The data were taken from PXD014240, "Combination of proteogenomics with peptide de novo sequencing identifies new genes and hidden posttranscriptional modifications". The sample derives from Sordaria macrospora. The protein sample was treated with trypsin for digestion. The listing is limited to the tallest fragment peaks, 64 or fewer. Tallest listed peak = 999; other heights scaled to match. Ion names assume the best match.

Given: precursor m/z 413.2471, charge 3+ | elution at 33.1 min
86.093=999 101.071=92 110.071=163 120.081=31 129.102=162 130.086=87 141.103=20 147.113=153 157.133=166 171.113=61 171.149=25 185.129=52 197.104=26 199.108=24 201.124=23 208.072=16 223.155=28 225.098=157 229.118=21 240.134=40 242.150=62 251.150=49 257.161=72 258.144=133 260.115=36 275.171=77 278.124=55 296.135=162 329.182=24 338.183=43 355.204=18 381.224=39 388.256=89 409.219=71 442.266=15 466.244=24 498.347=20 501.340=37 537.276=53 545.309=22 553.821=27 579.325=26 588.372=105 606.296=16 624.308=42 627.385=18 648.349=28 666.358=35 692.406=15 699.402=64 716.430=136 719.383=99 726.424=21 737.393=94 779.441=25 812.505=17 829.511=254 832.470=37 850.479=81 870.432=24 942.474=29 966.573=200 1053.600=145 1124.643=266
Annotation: 147.113 y1 +K | 275.171 y2 +Q | 388.256 y3 +L | 501.340 y4 +L | 588.372 y5 +S | 716.430 y6 +Q | 829.511 y7 +L | 966.573 y8 +H | 1053.600 y9 +S | 1124.643 y10 +A | 185.129 b2 +LA | 409.219 b4 +SH | 737.393 b7 +LQS | 850.479 b8 +L | 129.102 y1-H2O | 130.086 y1-NH3 | 257.161 y2-H2O | 258.144 y2-NH3 | 699.402 y6-NH3 | 553.821 y10-H2O++ | 719.383 b7-H2O | 832.470 b8-H2O | 157.133 a2 | 381.224 a4 | 197.104 SH-CO internal | 201.124 SL internal | 223.155 HL-CO internal | 225.098 SH internal | 242.150 LQ internal | 251.150 HL internal | 278.124 ASH-H2O internal | 296.135 ASH internal | 329.182 LQS internal | 338.183 SHL internal | 442.266 LQSL internal | 466.244 SHLQ internal | 101.071 immonium Q | 110.071 immonium H
Putative IDs:
- LASHLQSLLQK 99%
Mass error: +0.4 ppm
Explained intensity: 68%
Cleavages seen: 10 of 10
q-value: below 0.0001
Organism: Sordaria macrospora
Neutral mass: 1236.719 Da